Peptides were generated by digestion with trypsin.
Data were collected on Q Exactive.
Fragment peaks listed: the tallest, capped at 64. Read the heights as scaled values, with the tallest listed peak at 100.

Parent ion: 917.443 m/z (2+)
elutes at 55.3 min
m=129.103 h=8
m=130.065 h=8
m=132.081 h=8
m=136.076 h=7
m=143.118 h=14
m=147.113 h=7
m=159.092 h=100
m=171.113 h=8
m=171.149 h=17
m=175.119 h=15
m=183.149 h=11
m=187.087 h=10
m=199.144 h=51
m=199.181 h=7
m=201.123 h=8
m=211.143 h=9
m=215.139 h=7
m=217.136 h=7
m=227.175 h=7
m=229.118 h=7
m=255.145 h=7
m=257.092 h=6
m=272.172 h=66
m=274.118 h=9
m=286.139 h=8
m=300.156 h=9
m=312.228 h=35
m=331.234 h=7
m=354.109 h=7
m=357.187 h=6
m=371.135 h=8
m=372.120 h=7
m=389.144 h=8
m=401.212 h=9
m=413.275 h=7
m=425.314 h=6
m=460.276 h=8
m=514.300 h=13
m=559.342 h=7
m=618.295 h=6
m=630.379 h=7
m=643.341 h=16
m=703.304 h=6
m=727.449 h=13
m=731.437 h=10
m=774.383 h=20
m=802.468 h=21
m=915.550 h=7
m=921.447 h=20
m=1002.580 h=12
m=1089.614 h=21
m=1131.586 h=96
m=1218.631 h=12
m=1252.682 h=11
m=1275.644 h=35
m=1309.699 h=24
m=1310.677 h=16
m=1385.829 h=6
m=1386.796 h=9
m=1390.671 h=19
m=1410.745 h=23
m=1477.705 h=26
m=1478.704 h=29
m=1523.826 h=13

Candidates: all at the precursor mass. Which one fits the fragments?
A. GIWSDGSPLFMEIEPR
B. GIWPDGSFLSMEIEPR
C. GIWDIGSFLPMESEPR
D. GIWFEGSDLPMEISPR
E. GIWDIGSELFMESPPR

A: GIWSDGSPLFMEIEPR. The counts of b and y ions that match are 15 for A, 9 for B, 6 for C, 5 for D and 5 for E.

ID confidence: 99%
What each peak is:
159.092  imm(W)
1131.586  y9
272.172  y2
1275.644  y11
1478.704  y13 isotope
1477.705  y13
774.383  y6
921.447  y7
1390.671  y12
643.341  y5
175.119  y1
143.118  a2
514.300  y4
1218.631  y10
183.149  internal PL-28
211.143  internal PL
401.212  y3
274.118  internal WS
171.113  b2
389.144  internal WSD
371.135  internal WSD-18
255.145  y2-17
618.295  internal PLFME
703.304  b7
357.187  b3
Likely interfering peptide: VVILTGYSSIATAVEAIK/2 at m/z 918.03, with y1 147.113, b2 199.144, b3 312.228, y3 331.234, b4 425.314, y4 460.276, y5 559.342, y6 630.379, y8 802.468, y9 915.550, y10 1002.580, y11 1089.614, y12 1252.682, y13 1309.699, y14 1410.745, y15 1523.826